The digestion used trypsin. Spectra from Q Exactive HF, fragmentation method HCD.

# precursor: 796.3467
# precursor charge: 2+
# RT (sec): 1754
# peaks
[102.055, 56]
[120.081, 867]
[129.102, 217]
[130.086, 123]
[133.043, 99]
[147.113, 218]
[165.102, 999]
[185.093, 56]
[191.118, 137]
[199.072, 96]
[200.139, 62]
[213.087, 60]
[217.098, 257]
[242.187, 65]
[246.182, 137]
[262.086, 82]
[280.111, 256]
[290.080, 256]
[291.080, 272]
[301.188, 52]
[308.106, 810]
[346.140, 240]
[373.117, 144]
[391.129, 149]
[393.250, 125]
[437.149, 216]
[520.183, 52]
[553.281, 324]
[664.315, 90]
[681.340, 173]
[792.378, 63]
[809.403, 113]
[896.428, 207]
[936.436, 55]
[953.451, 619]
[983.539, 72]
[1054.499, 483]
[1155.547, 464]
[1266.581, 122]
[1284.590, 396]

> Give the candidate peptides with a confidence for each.
1. FC[+57.0215]ETTGSQQC[+57.0215]FVK, 99%

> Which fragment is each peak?
147.113 -> y1, 246.182 -> y2, 393.250 -> y3, 553.281 -> y4, 681.340 -> y5, 809.403 -> y6, 896.428 -> y7, 953.451 -> y8, 1054.499 -> y9, 1155.547 -> y10, 1284.590 -> y11, 308.106 -> b2, 437.149 -> b3, 129.102 -> y1-H2O, 130.086 -> y1-NH3, 664.315 -> y5-NH3, 792.378 -> y6-NH3, 1266.581 -> y11-H2O, 520.183 -> b4-H2O, 280.111 -> a2, 262.086 -> internal-C[+57.0215]E-CO, 290.080 -> internal-C[+57.0215]E, 373.117 -> internal-C[+57.0215]ET-H2O, 391.129 -> internal-C[+57.0215]ET, 102.055 -> immonium E, 120.081 -> immonium F, 133.043 -> immonium C(cam)

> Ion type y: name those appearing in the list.
y1, y2, y3, y4, y5, y6, y7, y8, y9, y10 and y11.

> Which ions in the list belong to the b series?
b2 and b3.

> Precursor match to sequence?
Theoretical m/z 796.3476; mass error -1.1 ppm.

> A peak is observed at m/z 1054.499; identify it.
The ion y9 accounts for m/z 1054.499: the last 9 residues (TGSQQCFVK), charge 1+.